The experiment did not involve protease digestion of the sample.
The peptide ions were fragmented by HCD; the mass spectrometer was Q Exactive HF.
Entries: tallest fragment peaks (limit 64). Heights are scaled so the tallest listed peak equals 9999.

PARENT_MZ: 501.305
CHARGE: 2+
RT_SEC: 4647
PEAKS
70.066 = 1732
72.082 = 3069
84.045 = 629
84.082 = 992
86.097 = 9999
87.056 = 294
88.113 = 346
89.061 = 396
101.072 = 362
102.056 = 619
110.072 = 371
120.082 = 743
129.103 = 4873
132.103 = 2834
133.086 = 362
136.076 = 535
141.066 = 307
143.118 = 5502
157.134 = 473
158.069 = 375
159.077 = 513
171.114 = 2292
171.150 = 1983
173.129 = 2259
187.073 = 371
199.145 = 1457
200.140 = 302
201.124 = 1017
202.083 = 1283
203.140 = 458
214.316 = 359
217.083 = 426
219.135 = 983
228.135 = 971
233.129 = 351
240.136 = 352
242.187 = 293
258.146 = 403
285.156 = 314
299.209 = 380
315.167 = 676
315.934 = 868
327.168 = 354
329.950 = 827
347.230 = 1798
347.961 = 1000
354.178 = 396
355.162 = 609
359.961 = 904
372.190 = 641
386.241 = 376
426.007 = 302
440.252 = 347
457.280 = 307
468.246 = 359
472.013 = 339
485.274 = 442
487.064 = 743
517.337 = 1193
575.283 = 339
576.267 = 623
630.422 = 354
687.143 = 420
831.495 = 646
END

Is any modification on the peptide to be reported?
No, none to report.

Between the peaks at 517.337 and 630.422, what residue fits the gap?
The two peaks differ by 113.085; this matches leucine or isoleucine (L/I), residue mass 113.084.

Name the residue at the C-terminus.
That is leucine or isoleucine (L/I).

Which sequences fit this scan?
1. GLSNLGIKSI 99%

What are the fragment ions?
132.103 y1; 219.135 y2; 347.230 y3; 517.337 y5; 630.422 y6; 831.495 y8; 171.114 b2; 258.146 b3; 372.190 b4; 485.274 b5; 201.124 y2-H2O; 240.136 b3-H2O; 354.178 b4-H2O; 355.162 b4-NH3; 468.246 b5-NH3; 143.118 a2; 457.280 a5; 200.140 internal NL-CO; 202.083 internal SN; 228.135 internal NL; 242.187 internal IK; 285.156 internal NLG; 299.209 internal GIK; 315.167 internal LSN; 386.241 internal GIKS; 84.082 imm K-NH3; 86.097 imm L/I; 87.056 imm N